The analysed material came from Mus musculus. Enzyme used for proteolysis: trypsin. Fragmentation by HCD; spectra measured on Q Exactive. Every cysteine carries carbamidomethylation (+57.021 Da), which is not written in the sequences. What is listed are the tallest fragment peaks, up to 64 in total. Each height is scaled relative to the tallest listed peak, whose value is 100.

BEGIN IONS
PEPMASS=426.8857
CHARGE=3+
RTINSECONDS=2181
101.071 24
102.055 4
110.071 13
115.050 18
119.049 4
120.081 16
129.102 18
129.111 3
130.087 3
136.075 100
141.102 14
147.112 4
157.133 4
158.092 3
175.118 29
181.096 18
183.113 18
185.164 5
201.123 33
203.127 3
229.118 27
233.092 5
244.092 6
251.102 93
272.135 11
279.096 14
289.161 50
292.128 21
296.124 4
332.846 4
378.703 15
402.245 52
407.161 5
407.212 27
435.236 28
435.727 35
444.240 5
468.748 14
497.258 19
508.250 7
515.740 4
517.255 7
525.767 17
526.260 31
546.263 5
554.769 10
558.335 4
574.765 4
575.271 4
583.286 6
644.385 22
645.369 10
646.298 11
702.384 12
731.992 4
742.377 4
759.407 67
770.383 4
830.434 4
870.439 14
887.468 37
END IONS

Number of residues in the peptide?
Its length is 9 residues.

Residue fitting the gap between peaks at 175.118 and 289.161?
Difference 114.043, in line with asparagine (N) (residue mass 114.043).

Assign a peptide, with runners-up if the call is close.
IDYQDK[GG]LNR, firm

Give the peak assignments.
175.118 -> y1; 289.161 -> y2; 402.245 -> y3; 644.385 -> y4; 759.407 -> y5; 887.468 -> y6; 444.240 -> y6²⁺; 525.767 -> y7²⁺; 583.286 -> y8²⁺; 229.118 -> b2; 158.092 -> y1-NH3; 272.135 -> y2-NH3; 742.377 -> y5-NH3; 870.439 -> y6-NH3; 435.236 -> y6-H2O²⁺; 435.727 -> y6-NH3²⁺; 517.255 -> y7-NH3²⁺; 574.765 -> y8-NH3²⁺; 201.123 -> a2; 244.092 -> internal-QD; 251.102 -> internal-DY-CO; 279.096 -> internal-DY; 292.128 -> internal-YQ; 101.071 -> Q immonium; 136.075 -> Y immonium; 575.271 -> y8-NH3²⁺ 13C